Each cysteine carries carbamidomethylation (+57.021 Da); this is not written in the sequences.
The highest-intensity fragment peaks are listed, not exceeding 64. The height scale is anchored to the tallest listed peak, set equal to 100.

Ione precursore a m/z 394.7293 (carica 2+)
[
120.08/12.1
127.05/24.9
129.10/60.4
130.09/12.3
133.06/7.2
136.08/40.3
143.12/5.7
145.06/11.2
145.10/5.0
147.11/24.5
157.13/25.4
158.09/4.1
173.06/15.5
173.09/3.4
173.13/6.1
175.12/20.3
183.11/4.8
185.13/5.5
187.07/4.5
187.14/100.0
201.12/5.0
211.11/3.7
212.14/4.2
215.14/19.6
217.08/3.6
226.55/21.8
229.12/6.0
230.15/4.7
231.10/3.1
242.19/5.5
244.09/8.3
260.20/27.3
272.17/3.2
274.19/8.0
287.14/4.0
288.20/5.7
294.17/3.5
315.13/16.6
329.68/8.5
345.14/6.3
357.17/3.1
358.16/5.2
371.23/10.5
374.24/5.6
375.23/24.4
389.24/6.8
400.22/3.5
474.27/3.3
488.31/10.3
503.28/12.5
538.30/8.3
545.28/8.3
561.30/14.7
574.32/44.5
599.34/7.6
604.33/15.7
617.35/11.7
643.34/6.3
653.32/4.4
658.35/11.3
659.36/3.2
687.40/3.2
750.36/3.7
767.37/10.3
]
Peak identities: y1-H2O (129.10) | y1-NH3 (130.09) | y1 (147.11) | a2 (187.14) | b2 (215.14) | y2-H2O (242.19) | int GGE (244.09) | y2 (260.20) | int AGGE (315.13) | y3-H2O (371.23) | y3 (389.24) | b5 (400.22) | y5 (503.28) | y6 (574.32) | y7 (687.40)
Peptide: TLAGGEIK
Confidence in the match: very strong
Calculated monoisotopic mass: 787.4440 Da; Intensity explained: 44%; Bond coverage: 6 of 7; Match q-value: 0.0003; From protein: UPF0145 protein Ferpe_0833 (Ferpe_0833, H9UBQ6); Residues: 41-48; Neutral mass: 787.444 Da; Order not fixed by the main ion series: none
Likely interfering peptide: ATKINDYTVR, 3+, precursor 394.22. Ions: b2 (173.09) | y1 (175.12) | y2 (274.19) | y3 (375.23) | y4 (538.30) | b6 (643.34) | y5 (653.32) | y6 (767.37)

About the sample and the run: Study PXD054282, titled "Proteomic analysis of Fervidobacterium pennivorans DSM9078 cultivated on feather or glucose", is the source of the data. The biological source of the sample is Fervidobacterium pennivorans DSM 9078. Protein cleavage by trypsin. Source instrument: Orbitrap Exploris 480.